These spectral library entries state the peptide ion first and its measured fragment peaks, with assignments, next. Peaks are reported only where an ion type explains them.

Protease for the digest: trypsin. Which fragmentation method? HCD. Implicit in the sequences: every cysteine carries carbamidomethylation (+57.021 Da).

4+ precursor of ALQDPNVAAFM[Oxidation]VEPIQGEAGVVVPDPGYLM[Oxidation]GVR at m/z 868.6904
101.071	8	Q immonium
120.081	35	F immonium
136.076	13	Y immonium
157.134	13	a2+
175.119	14	y1+
183.149	18	int PI-CO
185.092	16	int DP-CO
185.128	9	b2+
187.071	8	int GE
197.129	8	int VP
211.144	11	int PI
212.103	10	int PN
213.087	24	int DP
228.134	5	int AGV
244.093	16	int QD
295.111	8	int FM[Oxidation]
311.171	9	int PNV
315.130	8	int QGE
339.203	21	int PIQ
366.148	5	int AFM[Oxidation]
428.214	18	b4+
454.737	30	y8++
525.268	16	b5+
560.776	9	y10++
561.279	11	y10++ isotope
596.305	15	int PIQGEA
639.310	9	b6+
738.379	31	b7+
809.416	20	b8+
811.414	9	y7+
844.467	72	y8-CH4SO+
880.450	19	b9+
908.466	100	y8+
1023.488	9	y9+
1027.520	15	b10+
1056.546	35	y10-CH4SO+
1120.543	85	y10+
1174.552	11	b11+
1219.624	11	y11+
1402.667	9	b13+
Confidence: confident, 99%